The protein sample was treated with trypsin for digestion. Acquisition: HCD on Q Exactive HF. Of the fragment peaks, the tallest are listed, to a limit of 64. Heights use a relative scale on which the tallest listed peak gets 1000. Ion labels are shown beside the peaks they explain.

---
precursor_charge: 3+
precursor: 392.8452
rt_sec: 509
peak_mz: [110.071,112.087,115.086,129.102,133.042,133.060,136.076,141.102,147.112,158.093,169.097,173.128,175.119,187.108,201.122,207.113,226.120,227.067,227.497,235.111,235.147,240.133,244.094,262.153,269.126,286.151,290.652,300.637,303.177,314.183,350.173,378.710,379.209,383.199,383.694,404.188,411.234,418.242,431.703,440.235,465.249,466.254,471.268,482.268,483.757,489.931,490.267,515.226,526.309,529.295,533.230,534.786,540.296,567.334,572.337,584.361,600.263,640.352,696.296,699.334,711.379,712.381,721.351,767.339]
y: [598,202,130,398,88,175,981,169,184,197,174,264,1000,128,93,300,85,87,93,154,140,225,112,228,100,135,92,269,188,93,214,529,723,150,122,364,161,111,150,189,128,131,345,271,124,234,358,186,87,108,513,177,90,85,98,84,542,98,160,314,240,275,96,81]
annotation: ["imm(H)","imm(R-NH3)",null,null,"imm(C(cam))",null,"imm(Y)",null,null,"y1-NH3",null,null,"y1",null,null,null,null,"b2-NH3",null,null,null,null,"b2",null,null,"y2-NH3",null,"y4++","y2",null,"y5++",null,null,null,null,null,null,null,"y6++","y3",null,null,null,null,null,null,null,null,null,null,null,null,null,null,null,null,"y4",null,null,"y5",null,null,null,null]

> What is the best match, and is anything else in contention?
DQAYVC[+57.0215]HQR (0.99)
Probable second peptide in the scan: KNPAAYENDR (3+), giving y3 404.188, b4 411.234, b5 482.268, y4 533.230, y5 696.296